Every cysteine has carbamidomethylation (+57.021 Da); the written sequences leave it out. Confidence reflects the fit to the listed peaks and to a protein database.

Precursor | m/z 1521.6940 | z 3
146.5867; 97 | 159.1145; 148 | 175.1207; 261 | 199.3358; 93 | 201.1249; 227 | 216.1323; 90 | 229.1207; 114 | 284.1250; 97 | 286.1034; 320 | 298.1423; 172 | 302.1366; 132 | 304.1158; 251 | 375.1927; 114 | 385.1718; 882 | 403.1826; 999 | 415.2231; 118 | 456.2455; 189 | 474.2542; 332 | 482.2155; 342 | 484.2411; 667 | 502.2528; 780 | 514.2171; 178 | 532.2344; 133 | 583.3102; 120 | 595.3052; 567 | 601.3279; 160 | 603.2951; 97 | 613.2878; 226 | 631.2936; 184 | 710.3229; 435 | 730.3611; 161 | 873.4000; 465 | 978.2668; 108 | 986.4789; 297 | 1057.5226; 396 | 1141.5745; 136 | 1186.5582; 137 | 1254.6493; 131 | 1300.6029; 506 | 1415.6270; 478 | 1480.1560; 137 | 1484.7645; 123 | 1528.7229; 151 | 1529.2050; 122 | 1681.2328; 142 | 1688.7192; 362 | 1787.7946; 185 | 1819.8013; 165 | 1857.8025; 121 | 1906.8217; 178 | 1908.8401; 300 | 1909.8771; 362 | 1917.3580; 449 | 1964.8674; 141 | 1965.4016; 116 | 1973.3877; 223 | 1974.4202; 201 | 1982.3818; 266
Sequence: VSDTVVEPYNTTLSVHQLVENSDESMCIDNEALYDICFR [99%]
Formula: C194H300N50O71S3
Calculated mass: 4562.0564 Da
Matched intensity: 76%
Bonds covered: 19 of 38
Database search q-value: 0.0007
Neutral mass: 4562.060 Da
Assignments: y1 = 175.1207, y3 = 482.2155, y4 = 595.3052, y5 = 710.3229, y6 = 873.4000, y7 = 986.4789, y8 = 1057.5226, y9 = 1186.5582, y10 = 1300.6029, y11 = 1415.6270, y12 = 1528.7229, y13 = 1688.7192, y14 = 1819.8013, y15 = 1906.8217, y32++ = 1917.3580, b3 = 302.1366, b4 = 403.1826, b5 = 502.2528, b6 = 601.3279, b7 = 730.3611, y32-NH3++ = 1908.8401, y33-NH3++ = 1973.3877, b3-H2O = 284.1250, b4-H2O = 385.1718, b5-H2O = 484.2411, b6-H2O = 583.3102, a2 = 159.1145, a5 = 474.2542, int. TV = 201.1249, int. VE = 229.1207, int. SDT-H2O = 286.1034, int. SDT = 304.1158, int. DTVV = 415.2231, int. LVEN = 456.2455

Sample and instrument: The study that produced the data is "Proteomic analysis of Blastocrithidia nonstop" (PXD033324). Sample details: organism: Blastocrithidia nonstop; strain: p57; material: cells; extract: tryptic peptides (FASP). Proteolysis was carried out with trypsin. Fragmentation was carried out by HCD, with LTQ Orbitrap Elite as the instrument.